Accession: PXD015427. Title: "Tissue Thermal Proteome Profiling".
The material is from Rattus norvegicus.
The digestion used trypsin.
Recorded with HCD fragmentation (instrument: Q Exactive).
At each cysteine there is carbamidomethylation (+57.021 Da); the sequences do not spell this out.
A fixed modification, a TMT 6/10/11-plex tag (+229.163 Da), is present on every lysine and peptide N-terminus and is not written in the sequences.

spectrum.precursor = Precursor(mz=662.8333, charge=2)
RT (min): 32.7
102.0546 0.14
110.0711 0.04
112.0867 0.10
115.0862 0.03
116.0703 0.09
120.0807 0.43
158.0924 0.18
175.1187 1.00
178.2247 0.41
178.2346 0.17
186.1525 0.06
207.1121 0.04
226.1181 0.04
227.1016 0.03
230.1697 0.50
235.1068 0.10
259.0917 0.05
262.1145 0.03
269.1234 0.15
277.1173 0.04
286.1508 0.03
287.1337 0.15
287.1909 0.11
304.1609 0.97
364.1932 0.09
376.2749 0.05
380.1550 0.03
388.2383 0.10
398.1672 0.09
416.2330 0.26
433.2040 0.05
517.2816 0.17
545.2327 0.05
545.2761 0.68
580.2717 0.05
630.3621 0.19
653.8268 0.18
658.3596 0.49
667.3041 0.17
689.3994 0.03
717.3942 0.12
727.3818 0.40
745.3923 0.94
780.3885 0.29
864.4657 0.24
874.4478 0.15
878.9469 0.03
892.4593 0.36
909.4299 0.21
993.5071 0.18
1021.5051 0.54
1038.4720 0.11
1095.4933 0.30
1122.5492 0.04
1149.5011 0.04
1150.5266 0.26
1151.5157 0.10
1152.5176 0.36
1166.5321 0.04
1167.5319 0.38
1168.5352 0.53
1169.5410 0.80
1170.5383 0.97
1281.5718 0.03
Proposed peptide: GEELSFEER
Match confidence: 0.99
PTMs: only the fixed ones
Elemental formula: C54[13C]4H90N13[15N]O21
Calculated monoisotopic mass: 1323.6510 Da
Protein match: Similar to 14-3-3 protein sigma (Sfnl1, Q68FS0)
Position in protein: 40-48
Organism: Rattus norvegicus
Peak assignments: {"y1": 175.1187, "y2": 304.1609, "y3": 433.2040, "y4": 580.2717, "y5": 667.3041, "y6": 780.3885, "y7": 909.4299, "y8": 1038.4720, "b1": 287.1909, "b2": 416.2330, "b3": 545.2761, "b4": 658.3596, "b5": 745.3923, "b6": 892.4593, "b7": 1021.5051, "y1-NH3": 158.0924, "y2-H2O": 286.1508, "y2-NH3": 287.1337, "b5-H2O": 727.3818, "b6-H2O": 874.4478, "a2": 388.2383, "a3": 517.2816, "a4": 630.3621, "a5": 717.3942, "a6": 864.4657, "a7": 993.5071, "precursor-H2O^2+": 653.8268, "int. SF-CO": 207.1121, "int. SF": 235.1068, "int. EE": 259.0917, "int. FE": 277.1173, "immonium E": 102.0546, "immonium R-NH3": 112.0867, "immonium F": 120.0807, "whole tag": 230.1697}